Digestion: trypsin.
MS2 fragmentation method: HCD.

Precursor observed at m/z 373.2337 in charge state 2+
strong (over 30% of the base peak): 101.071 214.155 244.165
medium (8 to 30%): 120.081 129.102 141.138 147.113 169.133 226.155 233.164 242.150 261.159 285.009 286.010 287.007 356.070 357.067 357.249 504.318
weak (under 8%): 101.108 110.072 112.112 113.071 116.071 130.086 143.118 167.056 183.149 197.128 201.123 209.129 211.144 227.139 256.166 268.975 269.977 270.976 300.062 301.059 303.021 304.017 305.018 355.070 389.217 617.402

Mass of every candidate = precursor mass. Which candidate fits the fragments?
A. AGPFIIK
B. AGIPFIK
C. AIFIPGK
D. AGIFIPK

Result: D, AGIFIPK. Ion matches (b and y): 2 for A, 4 for B, 1 for C and 7 for D.

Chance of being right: 99%
Fragment assignments: y(2) = 244.165, a(2) = 101.071, a(3) = 214.155, y(1)-H2O = 129.102, y(2)-H2O = 226.155, y(1) = 147.113, y(4) = 504.318, imm(F) = 120.081, int(IF-CO) = 233.164, b(3) = 242.150, y(3) = 357.249, int(IF) = 261.159, y(1)-NH3 = 130.086, y(5) = 617.402, imm(K) = 101.108, b(4) = 389.217, int(IP) = 211.144, y(2)-NH3 = 227.139, int(IP-CO) = 183.149